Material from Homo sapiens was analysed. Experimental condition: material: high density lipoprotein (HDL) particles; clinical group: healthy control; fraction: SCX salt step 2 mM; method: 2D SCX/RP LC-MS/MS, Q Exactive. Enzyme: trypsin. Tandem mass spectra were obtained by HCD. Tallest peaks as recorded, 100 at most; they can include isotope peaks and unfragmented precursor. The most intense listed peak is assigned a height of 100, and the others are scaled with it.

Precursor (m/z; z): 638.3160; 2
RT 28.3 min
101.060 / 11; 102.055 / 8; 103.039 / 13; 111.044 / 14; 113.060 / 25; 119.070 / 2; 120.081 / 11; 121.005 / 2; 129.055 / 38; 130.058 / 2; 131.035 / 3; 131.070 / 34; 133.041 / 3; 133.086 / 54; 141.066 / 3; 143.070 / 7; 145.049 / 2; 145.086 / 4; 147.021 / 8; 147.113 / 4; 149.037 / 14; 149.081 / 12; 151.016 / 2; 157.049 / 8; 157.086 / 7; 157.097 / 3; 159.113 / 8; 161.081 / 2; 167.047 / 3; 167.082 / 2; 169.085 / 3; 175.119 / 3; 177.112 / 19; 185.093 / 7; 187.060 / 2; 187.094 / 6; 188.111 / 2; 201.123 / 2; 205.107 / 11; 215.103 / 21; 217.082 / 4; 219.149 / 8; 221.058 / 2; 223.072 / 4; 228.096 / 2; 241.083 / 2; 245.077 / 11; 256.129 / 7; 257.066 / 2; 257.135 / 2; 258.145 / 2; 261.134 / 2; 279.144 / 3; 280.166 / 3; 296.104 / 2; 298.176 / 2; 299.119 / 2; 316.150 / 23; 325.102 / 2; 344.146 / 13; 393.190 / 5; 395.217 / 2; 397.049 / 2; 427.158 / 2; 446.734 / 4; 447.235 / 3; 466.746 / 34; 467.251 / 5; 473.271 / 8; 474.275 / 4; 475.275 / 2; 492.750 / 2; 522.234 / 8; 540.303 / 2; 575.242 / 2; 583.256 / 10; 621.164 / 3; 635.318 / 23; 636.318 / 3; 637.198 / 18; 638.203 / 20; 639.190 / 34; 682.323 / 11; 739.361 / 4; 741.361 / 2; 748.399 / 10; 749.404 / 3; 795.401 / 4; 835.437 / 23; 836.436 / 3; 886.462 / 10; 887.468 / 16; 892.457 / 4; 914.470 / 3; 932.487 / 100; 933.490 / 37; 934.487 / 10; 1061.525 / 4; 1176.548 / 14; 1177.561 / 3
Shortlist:
- VN[Deamidated]EPSILEMSR, probability 99%
Modified residues: deamidation on N2 | Chemical formula: C53H90N14O20S | Matched intensity: 38% | Protein: Apolipoprotein L1 (APOL1, O14791) | Precursor neutral mass: 1274.617 Da | Order not shown by the fragments: M9-S10
Fragment ions: {"102.055": "immonium E", "175.119": "y1+", "215.103": "b2+", "280.166": "internal PSI-H2O", "298.176": "internal PSI", "316.150": "a3+", "344.146": "b3+", "393.190": "y3+", "466.746": "y8++", "467.251": "y8++ M+1", "522.234": "y4+", "540.303": "internal PSILE", "635.318": "y5+", "636.318": "y5+ M+1", "748.399": "y6+", "749.404": "y6+ M+1", "835.437": "y7+", "836.436": "y7+ M+1", "914.470": "y8-H2O+", "932.487": "y8+", "933.490": "y8+ M+1", "934.487": "y8+ M+2", "1061.525": "y9+", "1176.548": "y10+", "1177.561": "y10+ M+1"}
Probable second peptide in the scan: GTDSC[Carbamidomethyl]QGDSGGPLVC[Carbamidomethyl]FEK (3+), giving y1+ 147.113, y4+ 583.256, y5+ 682.323, y6+ 795.401, y7+ 892.457